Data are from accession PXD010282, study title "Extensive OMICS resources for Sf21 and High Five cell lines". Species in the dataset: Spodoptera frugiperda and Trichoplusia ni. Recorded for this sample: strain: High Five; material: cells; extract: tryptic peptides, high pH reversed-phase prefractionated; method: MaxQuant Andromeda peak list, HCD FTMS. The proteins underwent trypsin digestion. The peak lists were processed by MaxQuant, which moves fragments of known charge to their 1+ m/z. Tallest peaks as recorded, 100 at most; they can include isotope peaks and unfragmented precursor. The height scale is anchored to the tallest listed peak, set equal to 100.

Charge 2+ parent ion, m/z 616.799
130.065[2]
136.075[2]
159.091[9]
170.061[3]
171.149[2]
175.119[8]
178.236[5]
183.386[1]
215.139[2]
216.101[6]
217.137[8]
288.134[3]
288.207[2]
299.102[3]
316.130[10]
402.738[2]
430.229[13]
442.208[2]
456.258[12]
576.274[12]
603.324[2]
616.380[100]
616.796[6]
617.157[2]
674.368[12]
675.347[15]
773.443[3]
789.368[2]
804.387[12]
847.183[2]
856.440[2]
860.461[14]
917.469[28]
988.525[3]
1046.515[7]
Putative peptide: WELEVTNEGR
P(correct): 0.99
Alternatives: none in contention
PTMs: none
Bonds covered: 6 of 9
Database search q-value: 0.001
Precursor neutral mass: 1231.583 Da
Annotation: 159.091 imm. W, 175.119 y1, 288.134 a2, 316.130 b2, 576.274 y5, 616.796 precursor++, 675.347 y6, 804.387 y7, 917.469 y8, 1046.515 y9